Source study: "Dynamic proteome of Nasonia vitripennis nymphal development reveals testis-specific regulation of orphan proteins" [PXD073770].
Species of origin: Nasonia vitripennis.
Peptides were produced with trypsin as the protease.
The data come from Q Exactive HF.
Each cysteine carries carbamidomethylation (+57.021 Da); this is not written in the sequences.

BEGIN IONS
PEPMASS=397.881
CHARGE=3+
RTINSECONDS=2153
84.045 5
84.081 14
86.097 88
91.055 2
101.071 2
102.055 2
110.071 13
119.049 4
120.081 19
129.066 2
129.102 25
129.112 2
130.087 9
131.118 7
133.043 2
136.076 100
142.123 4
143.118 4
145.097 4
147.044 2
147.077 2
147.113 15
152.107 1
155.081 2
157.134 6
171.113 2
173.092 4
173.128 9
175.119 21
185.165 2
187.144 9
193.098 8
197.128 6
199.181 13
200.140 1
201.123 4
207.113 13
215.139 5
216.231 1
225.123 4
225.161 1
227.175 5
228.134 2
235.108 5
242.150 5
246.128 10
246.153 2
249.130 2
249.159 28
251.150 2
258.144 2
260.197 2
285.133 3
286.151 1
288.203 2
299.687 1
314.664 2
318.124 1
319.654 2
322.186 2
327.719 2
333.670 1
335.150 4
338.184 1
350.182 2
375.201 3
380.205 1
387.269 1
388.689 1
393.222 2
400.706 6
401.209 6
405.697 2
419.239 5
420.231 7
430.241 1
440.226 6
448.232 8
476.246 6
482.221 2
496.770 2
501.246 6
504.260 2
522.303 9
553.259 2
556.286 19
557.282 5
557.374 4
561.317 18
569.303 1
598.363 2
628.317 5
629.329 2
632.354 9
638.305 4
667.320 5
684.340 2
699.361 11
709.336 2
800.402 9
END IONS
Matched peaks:
* 175.12 = y1 +R
* 338.18 = y2 +Y
* 501.25 = y3 +Y
* 638.31 = y4 +H
* 319.65 = y4++
* 709.34 = y5 +A
* 440.23 = y7++ +GI
* 496.77 = y8++ +L
* 101.07 = a1
* 242.15 = internal ALG
* 322.19 = internal IAH
* 84.05 = imm. Q-NH3
* 86.10 = imm. L/I
* 110.07 = imm. H
* 129.11 = imm. R
* 136.08 = imm. Y
Call: QALGIAHYYR
Confidence: 0.99
Modified residues: none
Molecular formula: C55H82N16O14
Theoretical neutral mass: 1190.6196 Da
Intensity explained: 37%
Protein match: SWI/SNF-related matrix-associated actin-dependent regulator of chromatin subfamily A-like protein 1 (A0A7M7Q1D5)
Position in protein: 241-250
Order not fixed by the main ion series: Q1-A2, G4-I5